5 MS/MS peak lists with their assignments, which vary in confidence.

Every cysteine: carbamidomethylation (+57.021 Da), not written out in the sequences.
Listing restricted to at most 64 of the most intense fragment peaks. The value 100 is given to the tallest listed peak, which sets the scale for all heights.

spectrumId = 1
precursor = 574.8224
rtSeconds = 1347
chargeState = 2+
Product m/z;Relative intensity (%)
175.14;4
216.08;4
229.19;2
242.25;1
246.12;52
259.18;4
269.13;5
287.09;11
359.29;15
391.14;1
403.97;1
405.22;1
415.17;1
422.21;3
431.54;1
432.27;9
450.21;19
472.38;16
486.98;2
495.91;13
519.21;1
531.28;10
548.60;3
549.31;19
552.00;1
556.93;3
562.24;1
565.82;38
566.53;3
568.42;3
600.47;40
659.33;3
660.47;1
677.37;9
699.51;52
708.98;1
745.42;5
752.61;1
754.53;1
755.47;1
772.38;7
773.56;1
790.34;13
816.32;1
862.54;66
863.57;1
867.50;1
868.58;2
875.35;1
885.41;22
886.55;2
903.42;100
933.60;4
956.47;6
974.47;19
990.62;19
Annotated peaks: 175.14 (y1 +R) | 246.12 (y2 +A) | 359.29 (y3 +L) | 472.38 (y4 +I) | 600.47 (y5 +Q) | 699.51 (y6 +V) | 862.54 (y7 +Y) | 933.60 (y8 +A) | 990.62 (y9 +G) | 495.91 (y9++) | 216.08 (b3 +SAG) | 287.09 (b4 +A) | 450.21 (b5 +Y) | 549.31 (b6 +V) | 677.37 (b7 +Q) | 790.34 (b8 +I) | 903.42 (b9 +L) | 974.47 (b10 +A) | 269.13 (b4-H2O) | 432.27 (b5-H2O) | 531.28 (b6-H2O) | 659.33 (b7-H2O) | 772.38 (b8-H2O) | 885.41 (b9-H2O) | 956.47 (b10-H2O) | 259.18 (a4) | 422.21 (a5) | 565.82 (precursor-H2O++) | 660.47 (b7-H2O 13C) | 773.56 (b8-H2O 13C) | 863.57 (y7 13C)
Best match: SAGAYVQILAR - 99%
Modified residues: none
Calculated mass: 1147.6350 Da
Share of listed intensity explained: 93%
Order not fixed by the main ion series: S1-A2

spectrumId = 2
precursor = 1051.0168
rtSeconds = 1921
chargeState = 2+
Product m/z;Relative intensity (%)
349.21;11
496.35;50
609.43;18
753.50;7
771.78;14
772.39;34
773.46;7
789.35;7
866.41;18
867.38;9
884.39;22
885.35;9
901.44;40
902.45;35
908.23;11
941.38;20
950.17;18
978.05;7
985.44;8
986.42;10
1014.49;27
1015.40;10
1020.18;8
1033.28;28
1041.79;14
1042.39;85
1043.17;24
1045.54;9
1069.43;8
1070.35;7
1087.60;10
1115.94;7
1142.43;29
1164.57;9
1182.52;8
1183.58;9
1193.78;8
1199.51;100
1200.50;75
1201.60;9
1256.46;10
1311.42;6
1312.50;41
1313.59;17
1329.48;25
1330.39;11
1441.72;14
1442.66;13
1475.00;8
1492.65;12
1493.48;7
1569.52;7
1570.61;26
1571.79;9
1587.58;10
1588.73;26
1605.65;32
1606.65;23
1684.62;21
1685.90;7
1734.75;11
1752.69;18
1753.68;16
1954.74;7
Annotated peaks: 349.21 (y3 +SDK) | 496.35 (y4 +F) | 609.43 (y5 +I) | 772.39 (y6 +Y) | 901.44 (y7 +E) | 1014.49 (y8 +I) | 1142.43 (y9 +Q) | 1199.51 (y10 +G) | 1312.50 (y11 +L) | 1441.72 (y12 +E) | 1570.61 (y13 +E) | 1684.62 (y14 +N) | 950.17 (y16++ +TL) | 789.35 (b7) | 1087.60 (b10 +LGQ) | 1329.48 (b12 +IE) | 1492.65 (b13 +Y) | 1605.65 (b14 +I) | 1752.69 (b15 +F) | 1954.74 (b17 +SD) | 941.38 (b9-H2O) | 1069.43 (b10-H2O) | 1183.58 (b11-NH3) | 1311.42 (b12-H2O) | 1587.58 (b14-H2O) | 1588.73 (b14-NH3) | 1734.75 (b15-H2O) | 884.39 (b8-H2O or y7-NH3) | 1042.39 (precursor-H2O++) | 773.46 (y6 13C) | 1015.40 (y8 13C) | 1313.59 (y11 13C) | 1330.39 (b12 13C) | 1442.66 (y12 13C) | 1493.48 (b13 13C) | 1571.79 (y13 13C) | 1606.65 (b14 13C) | 1753.68 (b15 13C)
Best match: TTTLNEELGQIEYIFSDK - 99%
Modified residues: none
Calculated mass: 2100.0263 Da
Share of listed intensity explained: 70%
Order not fixed by the main ion series: T3-L4, S16-D17

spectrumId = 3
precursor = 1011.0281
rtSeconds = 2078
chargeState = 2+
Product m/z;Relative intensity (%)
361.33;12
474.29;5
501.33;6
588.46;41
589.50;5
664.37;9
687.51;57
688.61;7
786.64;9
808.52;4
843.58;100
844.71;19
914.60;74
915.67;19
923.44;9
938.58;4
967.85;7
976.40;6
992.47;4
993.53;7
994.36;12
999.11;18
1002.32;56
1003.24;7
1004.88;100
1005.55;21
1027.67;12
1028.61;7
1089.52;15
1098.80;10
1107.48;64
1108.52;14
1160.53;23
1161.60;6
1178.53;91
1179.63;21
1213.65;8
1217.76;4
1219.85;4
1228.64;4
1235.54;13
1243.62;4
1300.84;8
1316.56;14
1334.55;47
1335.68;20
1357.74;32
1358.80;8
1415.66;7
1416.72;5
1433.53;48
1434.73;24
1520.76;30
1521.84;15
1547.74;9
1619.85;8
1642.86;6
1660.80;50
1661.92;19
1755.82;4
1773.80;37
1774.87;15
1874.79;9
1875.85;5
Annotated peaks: 361.33 (y3 +ITK) | 474.29 (y4 +I) | 588.46 (y5 +N) | 687.51 (y6 +V) | 786.64 (y7 +V) | 843.58 (y8 +G) | 914.60 (y9 +A) | 1027.67 (y10 +I) | 1098.80 (y11 +A) | 1213.65 (y12 +D) | 1300.84 (y13 +S) | 1357.74 (y14 +G) | 1520.76 (y15 +Y) | 1619.85 (y16 +V) | 501.33 (b6) | 664.37 (b7 +Y) | 808.52 (b9 +GS) | 923.44 (b10 +D) | 994.36 (b11 +A) | 1107.48 (b12 +I) | 1178.53 (b13 +A) | 1235.54 (b14 +G) | 1334.55 (b15 +V) | 1433.53 (b16 +V) | 1547.74 (b17 +N) | 1660.80 (b18 +I) | 1773.80 (b19 +I) | 1874.79 (b20 +T) | 976.40 (b11-H2O) | 1089.52 (b12-H2O) | 1160.53 (b13-H2O) | 1316.56 (b15-H2O) | 1415.66 (b16-H2O) | 1642.86 (b18-H2O) | 1755.82 (b19-H2O) | 1002.32 (precursor-H2O++) | 589.50 (y5 13C) | 688.61 (y6 13C) | 844.71 (y8 13C) | 915.67 (y9 13C) | 1028.61 (y10 13C) | 1108.52 (b12 13C) | 1161.60 (b13-H2O 13C) | 1179.63 (b13 13C) | 1335.68 (b15 13C) | 1358.80 (y14 13C) | 1416.72 (b16-H2O 13C) | 1434.73 (b16 13C) | 1521.84 (y15 13C) | 1661.92 (b18 13C) | 1774.87 (b19 13C) | 1875.85 (b20 13C)
Best match: DGASAVYGSDAIAGVVNIITK - 99%
Modified residues: none
Calculated mass: 2020.0477 Da
Share of listed intensity explained: 86%
Order not fixed by the main ion series: D1-A5

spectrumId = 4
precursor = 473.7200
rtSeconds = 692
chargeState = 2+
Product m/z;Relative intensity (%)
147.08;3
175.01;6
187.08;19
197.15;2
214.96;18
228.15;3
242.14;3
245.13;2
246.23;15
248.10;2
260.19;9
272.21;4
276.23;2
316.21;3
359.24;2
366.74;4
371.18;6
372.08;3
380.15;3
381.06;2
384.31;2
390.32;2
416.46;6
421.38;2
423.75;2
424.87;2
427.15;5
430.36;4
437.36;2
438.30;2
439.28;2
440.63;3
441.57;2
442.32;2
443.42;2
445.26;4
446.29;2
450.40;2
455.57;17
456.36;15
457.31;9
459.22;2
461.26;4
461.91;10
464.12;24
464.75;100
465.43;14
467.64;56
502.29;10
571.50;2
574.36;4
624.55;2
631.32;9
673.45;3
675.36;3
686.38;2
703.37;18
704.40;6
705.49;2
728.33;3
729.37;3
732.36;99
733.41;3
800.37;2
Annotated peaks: 147.08 (y1 +K) | 276.23 (y2 +E) | 502.29 (y4 +PE) | 631.32 (y5 +E) | 732.36 (y6 +T) | 214.96 (b2 +DV) | 316.21 (b3 +T) | 445.26 (b4 +E) | 800.37 (b7 +PEE) | 197.15 (b2-H2O) | 427.15 (b4-H2O) | 187.08 (a2) | 464.75 (precursor-H2O++) | 733.41 (y6 13C)
Best match: DVTEPEEK - 80% or another sequence or form - 20%

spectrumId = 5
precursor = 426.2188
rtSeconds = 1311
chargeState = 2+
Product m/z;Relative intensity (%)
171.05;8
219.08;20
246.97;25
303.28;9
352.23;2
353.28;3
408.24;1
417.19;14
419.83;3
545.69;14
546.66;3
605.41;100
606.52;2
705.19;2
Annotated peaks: 605.41 (y5) | 303.28 (y5++) | 246.97 (b2 +DM) | 705.19 (b6) | 219.08 (a2) | 417.19 (precursor-H2O++) | 606.52 (y5 13C)
Best match: DMPTFIK - 55% or another sequence or form - 45%

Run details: Digested with trypsin. Note that the data were acquired on LTQ Orbitrap with CID fragmentation. MS2 resolution: low (0.5 m/z tolerance).